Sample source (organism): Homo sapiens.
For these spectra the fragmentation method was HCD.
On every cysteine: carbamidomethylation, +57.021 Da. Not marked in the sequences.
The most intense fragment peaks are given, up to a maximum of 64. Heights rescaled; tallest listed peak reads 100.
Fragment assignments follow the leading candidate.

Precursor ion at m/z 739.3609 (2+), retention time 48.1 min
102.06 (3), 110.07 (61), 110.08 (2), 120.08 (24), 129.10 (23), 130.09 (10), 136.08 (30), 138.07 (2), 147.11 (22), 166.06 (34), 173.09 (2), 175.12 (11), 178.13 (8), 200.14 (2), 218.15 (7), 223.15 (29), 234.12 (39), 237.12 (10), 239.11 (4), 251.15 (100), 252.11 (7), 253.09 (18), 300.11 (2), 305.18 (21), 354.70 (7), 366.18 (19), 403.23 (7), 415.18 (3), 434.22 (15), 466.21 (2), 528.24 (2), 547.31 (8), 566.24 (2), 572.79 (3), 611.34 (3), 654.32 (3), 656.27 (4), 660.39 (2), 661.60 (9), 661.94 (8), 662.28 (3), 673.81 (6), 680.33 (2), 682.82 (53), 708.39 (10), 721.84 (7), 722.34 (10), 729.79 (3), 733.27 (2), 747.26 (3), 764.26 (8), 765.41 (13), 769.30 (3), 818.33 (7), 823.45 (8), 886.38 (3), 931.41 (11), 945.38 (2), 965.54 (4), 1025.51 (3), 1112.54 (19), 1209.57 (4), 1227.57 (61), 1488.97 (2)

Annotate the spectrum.
y1 147.11
y2 218.15
y3 305.18
y4 434.22
y5 547.31
y6 660.39
y7 823.45
y9 1025.51
y10 1112.54
y11 1227.57
y12++ 682.82
b2 251.15
b3 366.18
b7 818.33
b8 931.41
b8++ 466.21
y1-H2O 129.10
y1-NH3 130.09
y2-H2O 200.14
y11-H2O 1209.57
y12-H2O++ 673.81
a2 223.15
internal HD 253.09
immonium E 102.06
immonium H 110.07
immonium Y 136.08

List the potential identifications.
1. LHDSSDYLLESAK - 0.99

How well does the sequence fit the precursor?
The expected m/z is 739.3621, making the error -1.6 ppm.

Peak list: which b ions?
b2, b3, b7 and b8.